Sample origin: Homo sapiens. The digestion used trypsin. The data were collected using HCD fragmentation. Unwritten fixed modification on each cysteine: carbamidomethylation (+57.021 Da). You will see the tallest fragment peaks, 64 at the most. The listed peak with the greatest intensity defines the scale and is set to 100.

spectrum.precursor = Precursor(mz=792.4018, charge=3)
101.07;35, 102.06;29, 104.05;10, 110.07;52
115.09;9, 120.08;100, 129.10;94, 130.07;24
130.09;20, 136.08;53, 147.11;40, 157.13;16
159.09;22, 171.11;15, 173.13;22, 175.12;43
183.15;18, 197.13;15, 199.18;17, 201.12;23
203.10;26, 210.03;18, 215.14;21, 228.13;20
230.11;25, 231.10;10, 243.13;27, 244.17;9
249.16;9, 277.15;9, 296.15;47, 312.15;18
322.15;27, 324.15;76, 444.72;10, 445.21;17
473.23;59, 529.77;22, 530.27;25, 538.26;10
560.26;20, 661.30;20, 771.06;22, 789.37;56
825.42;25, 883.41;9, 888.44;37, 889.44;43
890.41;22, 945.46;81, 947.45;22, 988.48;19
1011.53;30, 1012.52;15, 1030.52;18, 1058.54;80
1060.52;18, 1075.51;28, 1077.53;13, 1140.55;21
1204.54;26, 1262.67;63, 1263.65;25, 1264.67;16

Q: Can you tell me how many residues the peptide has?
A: 20 residues in total.

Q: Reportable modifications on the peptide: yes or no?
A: Modified: yes (oxidation on M17).

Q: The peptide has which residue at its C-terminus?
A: Lysine [K].

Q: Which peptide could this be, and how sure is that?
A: RGSCVTQVGLLESVYEM[Oxidation]FRK
Assignment confidence: very strong

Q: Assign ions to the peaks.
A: 101.07: imm(Q); 102.06: imm(E); 104.05: imm(M); 120.08: imm(F); 129.10: y1-H2O; 130.09: y1-NH3; 136.08: imm(Y); 147.11: y1; 171.11: GL internal; 173.13: VT-CO internal; 201.12: VT internal; 215.14: LE-CO internal; 228.13: QV internal; 230.11: TQ internal; 231.10: b4^2; 243.13: LE internal; 322.15: b6-H2O^2; 444.72: b8^2; 445.21: y6^2; 473.23: b9^2; 529.77: b10^2; 530.27: b10^2 M+1; 538.26: y8^2; 560.26: b5; 661.30: b6; 789.37: b7; 825.42: b15^2; 888.44: b8; 889.44: y6; 945.46: b9; 988.48: y7; 1058.54: b10; 1075.51: y8

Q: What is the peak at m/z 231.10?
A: The ion observed at m/z 231.10 is b4^2. It represents the first 4 residues (RGSC), charge 2+.

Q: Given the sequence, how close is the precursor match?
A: By calculation the m/z is 792.3997, which means an error of +2.6 ppm.

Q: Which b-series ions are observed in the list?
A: b4, b5, b6, b7, b8, b9, b10 and b15.